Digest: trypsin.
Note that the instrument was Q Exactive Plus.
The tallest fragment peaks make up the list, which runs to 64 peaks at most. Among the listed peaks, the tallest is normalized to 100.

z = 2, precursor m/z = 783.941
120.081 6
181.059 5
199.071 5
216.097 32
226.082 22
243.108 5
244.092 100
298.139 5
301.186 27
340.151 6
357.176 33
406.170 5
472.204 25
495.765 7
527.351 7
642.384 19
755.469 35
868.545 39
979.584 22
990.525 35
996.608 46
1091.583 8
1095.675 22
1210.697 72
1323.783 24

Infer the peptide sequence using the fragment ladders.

Given a precursor m/z of 783.941 and a charge of 2+, the neutral mass equals 1565.867 Da.

y ions, from the C-terminus, starting at water plus a proton (19.018):
y(n) 301.186: +282.168 = a gap (residues unknown)
y(n) 527.351: +226.165 = possibly L/I + L/I
y(n) 642.384: +115.033 = D
y(n) 755.469: +113.085 = L/I
y(n) 868.545: +113.076 = L/I
y(n) 996.608: +128.063 = Q
y(n) 1095.675: +99.067 = V
y(n) 1210.697: +115.022 = D
y(n) 1323.783: +113.086 = L/I
Step from the final y ion to the whole peptide (MH+): 243.09 = possibly D + Q, or E + N, or G + W (order not shown)

b ions in order from the N-terminus, measured from a proton (1.007):
b2 244.092: +243.085 = possibly D + Q, or E + N, or G + W (order not shown)
b3 357.176: +113.084 = L/I
b4 472.204: +115.028 = D

So far the sequence reads <243.085>LDVQLLD<226.165><282.168>, with masses in place of the unread parts. I and L are not distinguished.

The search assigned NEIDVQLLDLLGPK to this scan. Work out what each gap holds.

NE accounts for the 243.085 gap (calc. 243.086).
LL accounts for the 226.165 gap (calc. 226.168).
GPK accounts for the 282.168 gap (calc. 282.169).
Whole peptide: calculated 1565.866 Da, measured 1565.867.

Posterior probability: 0.99
Assigned peaks: [(301.186, "y3"), (527.351, "y5"), (642.384, "y6"), (755.469, "y7"), (868.545, "y8"), (996.608, "y9"), (1095.675, "y10"), (1210.697, "y11"), (1323.783, "y12"), (244.092, "b2"), (357.176, "b3"), (472.204, "b4"), (979.584, "y9-NH3"), (226.082, "b2-H2O"), (340.151, "b3-NH3"), (216.097, "a2")]